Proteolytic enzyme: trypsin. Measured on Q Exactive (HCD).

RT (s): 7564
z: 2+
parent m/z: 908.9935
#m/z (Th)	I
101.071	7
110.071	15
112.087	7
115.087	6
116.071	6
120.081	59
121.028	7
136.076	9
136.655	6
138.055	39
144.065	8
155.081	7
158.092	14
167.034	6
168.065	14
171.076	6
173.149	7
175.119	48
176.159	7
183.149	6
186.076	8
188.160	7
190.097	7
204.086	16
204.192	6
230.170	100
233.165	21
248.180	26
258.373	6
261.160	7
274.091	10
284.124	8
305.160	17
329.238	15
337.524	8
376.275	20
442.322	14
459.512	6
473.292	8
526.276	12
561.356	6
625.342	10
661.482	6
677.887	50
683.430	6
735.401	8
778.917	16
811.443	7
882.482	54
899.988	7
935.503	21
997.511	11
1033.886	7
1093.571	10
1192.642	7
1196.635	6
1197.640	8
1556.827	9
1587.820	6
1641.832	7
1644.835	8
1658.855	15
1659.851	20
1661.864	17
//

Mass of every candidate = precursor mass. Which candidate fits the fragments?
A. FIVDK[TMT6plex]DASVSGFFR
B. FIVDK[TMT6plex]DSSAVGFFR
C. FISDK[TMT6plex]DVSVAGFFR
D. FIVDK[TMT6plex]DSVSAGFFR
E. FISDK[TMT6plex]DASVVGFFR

Which one? E, FISDK[TMT6plex]DASVVGFFR. The b and y ion matches total 5 for A, 7 for B, 10 for C, 5 for D and 14 for E.

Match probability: 0.99
Ion assignments:
112.087  R-NH3 immonium
120.081  F immonium
158.092  y1-NH3
175.119  y1
230.170  intact tag
233.165  a2
261.160  b2
305.160  y2-NH3
473.292  DK[TMT6plex] internal
526.276  y4
625.342  y5
677.887  y10++
735.401  y11++
778.917  y12++
811.443  y7
882.482  y8
899.988  prec-H2O++
935.503  b6
997.511  y9
1093.571  b8
1192.642  b9
1556.827  y12